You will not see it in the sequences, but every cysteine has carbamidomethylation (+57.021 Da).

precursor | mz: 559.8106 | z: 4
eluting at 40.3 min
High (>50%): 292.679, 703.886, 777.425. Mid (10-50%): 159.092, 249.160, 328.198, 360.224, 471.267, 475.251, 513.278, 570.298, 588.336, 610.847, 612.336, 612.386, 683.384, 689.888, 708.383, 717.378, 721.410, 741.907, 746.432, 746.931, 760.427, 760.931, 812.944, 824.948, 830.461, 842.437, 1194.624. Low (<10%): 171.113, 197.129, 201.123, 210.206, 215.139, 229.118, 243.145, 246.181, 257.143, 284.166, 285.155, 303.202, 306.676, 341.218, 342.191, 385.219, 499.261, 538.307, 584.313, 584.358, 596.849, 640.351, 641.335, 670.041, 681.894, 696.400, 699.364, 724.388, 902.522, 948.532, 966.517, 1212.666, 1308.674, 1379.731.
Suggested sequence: IDRQVAAGGRPVWLEIDGGVK
Assignment confidence: secure, 99%
Mods: none
Molecular formula: C99H162N30O29
Mass error: +0.4 ppm
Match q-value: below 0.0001
Measured neutral mass: 2235.213 Da
Order not shown by the fragments: G8-R10, P11-V12, V20-K21
Explained peaks:
246.181	y2
303.202	y3
360.224	y4
475.251	y5
588.336	y6
717.378	y7
830.461	y8
1212.666	y11
741.907	y14²⁺
777.425	y15²⁺
812.944	y16²⁺
670.041	y19³⁺
708.383	y20³⁺
229.118	b2
385.219	b3
513.278	b4
257.143	b4²⁺
306.676	b5²⁺
683.384	b6
342.191	b6²⁺
610.847	b12²⁺
703.886	b13²⁺
760.427	b14²⁺
824.948	b15²⁺
699.364	y7-H2O
201.123	a2
171.113	internal VA
197.129	internal PV
499.261	internal DRQV
159.092	immonium W
760.931	b14²⁺ isotope

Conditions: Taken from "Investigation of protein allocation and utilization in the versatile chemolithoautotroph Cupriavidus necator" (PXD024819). The material is from Cupriavidus necator H16. Conditions of this sample: strain: H16 (DSM 428); genome: GCA_000009285.2; material: whole cells; setting: chemostat steady state; medium: minimal medium, ammonium limitation (fructose carbon source); dilution rate: 0.20 per hour. Proteolytic enzyme: trypsin. The peptide ions were fragmented by HCD; the mass spectrometer was Q Exactive HF.